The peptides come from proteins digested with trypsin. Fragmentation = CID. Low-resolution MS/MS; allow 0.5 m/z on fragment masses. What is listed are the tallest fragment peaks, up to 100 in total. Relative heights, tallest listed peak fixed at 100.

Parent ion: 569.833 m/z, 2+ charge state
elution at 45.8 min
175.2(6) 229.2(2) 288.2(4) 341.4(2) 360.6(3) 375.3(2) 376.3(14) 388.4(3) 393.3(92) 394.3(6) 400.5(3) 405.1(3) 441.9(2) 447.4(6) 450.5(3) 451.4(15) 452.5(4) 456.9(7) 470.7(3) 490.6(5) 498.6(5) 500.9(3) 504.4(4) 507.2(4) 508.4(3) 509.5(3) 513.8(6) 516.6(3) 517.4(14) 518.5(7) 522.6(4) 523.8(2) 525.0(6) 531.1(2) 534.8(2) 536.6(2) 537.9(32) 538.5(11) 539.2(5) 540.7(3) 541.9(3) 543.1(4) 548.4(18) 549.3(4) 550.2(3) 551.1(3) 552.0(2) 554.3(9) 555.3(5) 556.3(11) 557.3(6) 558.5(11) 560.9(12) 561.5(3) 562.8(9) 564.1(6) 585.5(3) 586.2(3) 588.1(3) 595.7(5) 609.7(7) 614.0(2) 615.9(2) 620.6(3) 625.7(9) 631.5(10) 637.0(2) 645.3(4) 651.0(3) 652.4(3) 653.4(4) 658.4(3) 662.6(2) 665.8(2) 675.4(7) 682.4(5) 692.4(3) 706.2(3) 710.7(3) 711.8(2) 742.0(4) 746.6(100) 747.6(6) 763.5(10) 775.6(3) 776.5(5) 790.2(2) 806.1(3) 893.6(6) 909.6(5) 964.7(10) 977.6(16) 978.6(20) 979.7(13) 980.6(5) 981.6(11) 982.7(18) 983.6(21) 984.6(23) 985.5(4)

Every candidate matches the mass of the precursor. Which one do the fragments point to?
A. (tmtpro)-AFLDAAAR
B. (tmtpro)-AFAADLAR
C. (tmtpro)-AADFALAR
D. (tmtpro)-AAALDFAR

D
Matches among the b and y ions: 7 for A, 7 for B, 8 for C and 12 for D.

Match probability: 0.99
Assigned peaks: 175.2 -> y1 +R | 393.3 -> y3 +FA | 692.4 -> y6 +ALD | 763.5 -> y7 +A | 447.4 -> b2 +(tmtpro)-AA | 631.5 -> b4 +AL | 746.6 -> b5 +D | 893.6 -> b6 +F | 964.7 -> b7 +A | 229.2 -> y2-NH3 | 375.3 -> y3-H2O | 376.3 -> b1 or y3-NH3 | 560.9 -> parent-H2O^2 | 394.3 -> y3+i | 747.6 -> b5+i